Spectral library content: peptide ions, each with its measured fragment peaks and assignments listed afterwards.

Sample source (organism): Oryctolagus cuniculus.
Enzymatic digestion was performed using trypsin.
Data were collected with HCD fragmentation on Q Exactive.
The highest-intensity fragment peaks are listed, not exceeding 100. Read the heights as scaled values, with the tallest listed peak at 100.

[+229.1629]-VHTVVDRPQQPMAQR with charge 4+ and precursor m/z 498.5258
101.071 | 20 "immonium Q"
110.071 | 100 "immonium H"
112.087 | 11 "immonium R-NH3"
113.071 | 2
115.086 | 11
116.071 | 7
140.082 | 3
155.118 | 3
158.092 | 6 "y(1)-NH3"
171.149 | 8 "int. VV-CO"
173.128 | 30 "int. TV-CO"
175.119 | 36 "y(1)"
175.156 | 5
176.082 | 2
181.097 | 3
199.144 | 3 "int. VV"
200.103 | 7 "int. AQ"
201.123 | 6 "int. TV"
215.103 | 2 "int. VD"
219.655 | 67
226.118 | 13 "int. PQ"
227.102 | 2
229.100 | 5 "int. PM"
230.113 | 3
230.170 | 39 "intact tag"
233.652 | 38 "b(2)++"
239.113 | 3 "int. HT"
243.145 | 7
255.108 | 9
261.173 | 25
262.163 | 6
268.140 | 4
269.123 | 5
270.178 | 17
275.170 | 28 "b(3)-H2O++"
284.176 | 18 "b(3)++"
286.150 | 6 "y(2)-NH3"
300.133 | 3
301.243 | 31 "a(1)"
301.657 | 3 "y(5)++"
303.177 | 4 "y(2)"
310.707 | 47
324.704 | 6 "b(4)-H2O++"
328.234 | 3
329.218 | 3
329.238 | 75 "b(1)"
333.710 | 3 "b(4)++"
340.160 | 4
340.204 | 2
343.207 | 3
354.177 | 13 "int. PQQ"
357.187 | 5 "y(3)-NH3"
362.690 | 5
371.203 | 7 "int. VDR"
374.213 | 12 "y(3)"
415.241 | 4
420.918 | 3
438.301 | 8 "a(2)"
448.593 | 5
457.927 | 5
463.931 | 3 "b(10)+++"
466.265 | 4
466.297 | 37 "b(2)"
469.251 | 2
470.271 | 3 "int. VVDR"
501.291 | 4
505.254 | 15 "y(4)"
523.318 | 7
547.779 | 3 "y(9)-NH3++"
549.333 | 6 "b(3)-H2O"
556.293 | 18 "y(9)++"
567.345 | 9 "b(3)"
596.315 | 3
597.310 | 5
602.307 | 34 "y(5)"
605.796 | 2
607.691 | 2
613.805 | 11 "y(10)++"
622.358 | 4 "b(9)-H2O++"
625.304 | 2
631.365 | 5 "b(9)++"
654.826 | 7 "y(11)-NH3++"
663.339 | 40 "y(11)++"
681.392 | 3
686.385 | 6 "b(10)-H2O++"
695.393 | 2 "b(10)++"
696.382 | 3
712.873 | 14 "y(12)++"
724.371 | 7
730.363 | 4 "y(6)"
741.384 | 4
763.901 | 6
823.438 | 3
938.451 | 3 "y(8)-NH3"
939.448 | 3 "y(8)-NH3 M+1"
955.476 | 15 "y(8)"
1094.949 | 2
1099.746 | 2
1162.862 | 2
1209.580 | 4 "y(10)-NH3"
Assignment confidence: confident, 99%

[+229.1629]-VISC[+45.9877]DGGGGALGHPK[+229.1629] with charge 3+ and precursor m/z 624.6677
100.692 | 6
110.072 | 100 "immonium H"
135.185 | 6
152.981 | 6
167.093 | 18 "int. GH-CO"
177.607 | 6
186.385 | 6
186.975 | 7
195.088 | 13 "int. GH"
228.936 | 8
230.170 | 40 "intact tag"
237.168 | 7 "y(2)++"
242.865 | 7
279.291 | 7
305.698 | 9 "y(3)++"
315.259 | 8
329.238 | 17 "b(1)"
339.105 | 8
376.275 | 21 "y(1)"
442.321 | 15 "b(2)"
473.328 | 89 "y(2)"
540.309 | 8 "y(10)++"
678.348 | 9 "b(4)"
741.115 | 7
790.135 | 8
793.377 | 11 "b(5)"
1479.746 | 8
1487.230 | 7
1742.766 | 9
1797.074 | 8
Assignment confidence: confident, 99%

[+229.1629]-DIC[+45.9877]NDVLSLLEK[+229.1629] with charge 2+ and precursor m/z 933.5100
100.097 | 3
118.925 | 2
132.429 | 2
156.123 | 2
156.131 | 2
158.129 | 2
158.136 | 2
173.128 | 2 "int. LS-CO"
173.149 | 11
175.156 | 6
179.822 | 2
186.153 | 8
188.160 | 7
199.179 | 2
201.123 | 5 "int. LS"
213.159 | 2 "int. VL"
229.166 | 3
230.077 | 4 "int. ND"
230.170 | 100 "intact tag"
233.477 | 2
247.197 | 4
248.180 | 4
262.514 | 2
263.088 | 2 "int. IC[+45.9877]"
273.212 | 17
296.195 | 2 "int. LSL-H2O"
313.243 | 2
314.208 | 4 "int. LSL"
331.254 | 2
344.194 | 4
345.180 | 2
345.197 | 90 "b(1)"
350.200 | 3
375.271 | 3
375.615 | 2
376.251 | 3
376.275 | 56 "y(1)"
379.074 | 5 "int. C[+45.9877]ND"
397.207 | 2
418.678 | 3
430.286 | 20 "a(2)"
435.217 | 2
458.281 | 28 "b(2)"
461.116 | 2
478.143 | 3 "int. C[+45.9877]NDV"
492.156 | 3 "int. IC[+45.9877]ND"
501.320 | 2
505.317 | 30 "y(2)"
528.949 | 2
579.282 | 4 "a(3)"
607.277 | 14 "b(3)"
618.402 | 21 "y(3)"
624.304 | 3
652.360 | 2
660.244 | 2
661.395 | 2
721.316 | 8 "b(4)"
731.484 | 9 "y(4)"
748.603 | 2
764.358 | 5
790.081 | 3
800.511 | 3 "y(5)-H2O"
818.518 | 21 "y(5)"
836.347 | 61 "b(5)"
907.423 | 3 "a(6)"
907.691 | 3
924.993 | 4 "precursor-NH3++"
931.602 | 12 "y(6)"
935.416 | 20 "b(6)"
1020.497 | 3
1030.673 | 10 "y(7)"
1048.503 | 11 "b(7)"
1117.517 | 8 "b(8)-H2O"
1135.534 | 10 "b(8)"
1146.705 | 3
1198.620 | 2
1230.605 | 4 "b(9)-H2O"
1248.607 | 6 "b(9)"
1278.846 | 2
1361.704 | 4 "b(10)"
1408.738 | 3 "y(10)"
1442.833 | 2
1490.728 | 3 "b(11)"
1708.872 | 3
1709.871 | 4
1710.887 | 5
Assignment confidence: confident, 99%

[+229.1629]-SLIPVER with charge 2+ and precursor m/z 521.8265
101.100 | 2
102.055 | 6 "immonium E"
112.087 | 8 "immonium R-NH3"
113.071 | 2
115.087 | 5
116.071 | 10
132.129 | 1
154.061 | 3
157.108 | 2 "y(1)-H2O"
158.092 | 11 "y(1)-NH3"
159.076 | 1
169.133 | 20 "int. PV-CO"
172.071 | 3
175.119 | 100 "y(1)"
175.156 | 2
176.116 | 1
186.153 | 1
188.159 | 5
197.128 | 12 "int. PV"
201.123 | 2 "int. VE-CO"
208.107 | 1
211.144 | 2 "int. IP"
226.118 | 5
227.103 | 2
228.956 | 2
229.118 | 2 "int. VE"
230.170 | 26 "intact tag"
241.129 | 2
244.129 | 3
248.180 | 2
252.097 | 4
254.150 | 1
255.145 | 1
258.157 | 2
258.191 | 1
262.740 | 1
269.124 | 11
272.159 | 1
273.156 | 1
276.167 | 1
287.135 | 13 "y(2)-NH3"
289.207 | 8 "a(1)"
304.161 | 3 "y(2)"
310.211 | 1 "int. IPV"
314.147 | 1
317.202 | 25 "b(1)"
320.715 | 2
326.170 | 8 "int. PVE"
343.197 | 4
344.181 | 2
384.279 | 2
386.203 | 3 "y(3)-NH3"
402.291 | 14 "a(2)"
403.231 | 2 "y(3)"
412.274 | 2 "b(2)-H2O"
414.126 | 1
430.286 | 58 "b(2)"
440.249 | 5
458.261 | 3
465.244 | 2
483.255 | 25 "y(4)-NH3"
500.282 | 25 "y(4)"
512.821 | 3 "precursor-H2O++"
515.375 | 12 "a(3)"
542.367 | 3
543.369 | 85 "b(3)"
586.827 | 1
613.366 | 6 "y(5)"
640.423 | 2 "b(4)"
711.497 | 2 "a(5)"
726.451 | 8 "y(6)"
739.489 | 8 "b(5)"
795.471 | 1
813.482 | 9
836.029 | 1
867.496 | 4
868.528 | 4 "b(6)"
869.519 | 2
870.507 | 2
884.519 | 20
885.520 | 45
888.525 | 17
912.618 | 1
914.518 | 1
915.527 | 1
916.531 | 1
1007.529 | 1
Assignment confidence: probable, 95%